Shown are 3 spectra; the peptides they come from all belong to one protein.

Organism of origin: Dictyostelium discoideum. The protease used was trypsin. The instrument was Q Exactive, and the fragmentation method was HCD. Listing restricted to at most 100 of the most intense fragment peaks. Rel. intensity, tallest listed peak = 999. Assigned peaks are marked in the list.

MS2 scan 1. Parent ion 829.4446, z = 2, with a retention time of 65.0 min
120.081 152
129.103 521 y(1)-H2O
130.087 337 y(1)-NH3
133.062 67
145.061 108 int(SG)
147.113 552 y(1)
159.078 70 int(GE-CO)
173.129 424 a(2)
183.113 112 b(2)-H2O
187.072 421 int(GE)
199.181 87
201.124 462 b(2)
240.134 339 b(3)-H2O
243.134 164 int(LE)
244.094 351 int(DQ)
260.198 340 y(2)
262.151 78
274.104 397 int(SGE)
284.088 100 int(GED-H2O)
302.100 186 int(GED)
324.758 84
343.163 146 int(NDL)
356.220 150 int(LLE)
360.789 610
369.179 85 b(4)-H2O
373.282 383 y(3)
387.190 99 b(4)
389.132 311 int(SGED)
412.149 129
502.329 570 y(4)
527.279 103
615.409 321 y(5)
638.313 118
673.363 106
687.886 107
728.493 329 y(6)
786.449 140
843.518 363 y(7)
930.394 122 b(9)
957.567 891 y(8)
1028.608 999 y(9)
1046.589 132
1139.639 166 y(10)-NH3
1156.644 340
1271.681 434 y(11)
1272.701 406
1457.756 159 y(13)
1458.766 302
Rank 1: LSGEDQANDLLELIK
Certainty: 99%
Alternatives: none in contention

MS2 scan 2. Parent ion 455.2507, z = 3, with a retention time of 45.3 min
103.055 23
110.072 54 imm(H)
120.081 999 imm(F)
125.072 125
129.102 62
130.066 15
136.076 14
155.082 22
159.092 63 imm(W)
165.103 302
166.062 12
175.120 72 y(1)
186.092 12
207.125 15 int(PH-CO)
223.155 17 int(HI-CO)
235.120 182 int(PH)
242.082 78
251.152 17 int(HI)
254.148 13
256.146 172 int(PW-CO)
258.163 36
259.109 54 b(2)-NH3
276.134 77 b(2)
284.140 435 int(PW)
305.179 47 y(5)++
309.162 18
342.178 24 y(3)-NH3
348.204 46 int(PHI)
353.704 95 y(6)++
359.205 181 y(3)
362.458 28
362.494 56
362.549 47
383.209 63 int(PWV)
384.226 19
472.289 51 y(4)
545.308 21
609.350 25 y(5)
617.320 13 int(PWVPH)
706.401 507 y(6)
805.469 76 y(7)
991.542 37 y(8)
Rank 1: FQPWVPHIPSR
Certainty: 99%
Alternatives: none in contention

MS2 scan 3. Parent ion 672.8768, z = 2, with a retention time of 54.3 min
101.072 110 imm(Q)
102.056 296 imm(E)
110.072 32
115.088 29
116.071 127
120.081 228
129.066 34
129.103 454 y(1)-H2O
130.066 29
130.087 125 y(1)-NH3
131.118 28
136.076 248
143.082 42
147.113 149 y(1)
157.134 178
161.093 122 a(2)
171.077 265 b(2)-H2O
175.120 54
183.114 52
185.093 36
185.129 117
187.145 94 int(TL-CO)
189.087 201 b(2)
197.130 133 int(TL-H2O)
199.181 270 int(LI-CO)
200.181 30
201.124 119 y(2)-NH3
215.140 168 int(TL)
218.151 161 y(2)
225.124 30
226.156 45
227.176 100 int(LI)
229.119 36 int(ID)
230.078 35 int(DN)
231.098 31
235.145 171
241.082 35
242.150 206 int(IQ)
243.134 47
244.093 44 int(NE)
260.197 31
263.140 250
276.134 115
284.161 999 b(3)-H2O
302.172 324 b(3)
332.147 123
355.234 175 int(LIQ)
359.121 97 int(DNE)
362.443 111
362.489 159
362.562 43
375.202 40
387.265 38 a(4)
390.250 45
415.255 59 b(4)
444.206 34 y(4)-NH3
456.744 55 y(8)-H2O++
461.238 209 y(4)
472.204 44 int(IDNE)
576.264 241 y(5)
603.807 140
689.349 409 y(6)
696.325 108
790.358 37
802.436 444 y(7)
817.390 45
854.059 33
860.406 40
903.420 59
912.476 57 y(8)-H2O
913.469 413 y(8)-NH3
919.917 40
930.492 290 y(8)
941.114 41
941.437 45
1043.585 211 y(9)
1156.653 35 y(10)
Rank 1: STLIQLIDNEAK
Certainty: 99%
Alternatives: none in contention

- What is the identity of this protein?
  Polyphosphate kinase (ppkA, Q54BM7).

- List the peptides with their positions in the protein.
  LSGEDQANDLLELIK (597-611), FQPWVPHIPSR (675-685), STLIQLIDNEAK (877-888).

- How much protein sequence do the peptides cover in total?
  38 of 1053 residues; coverage 4%.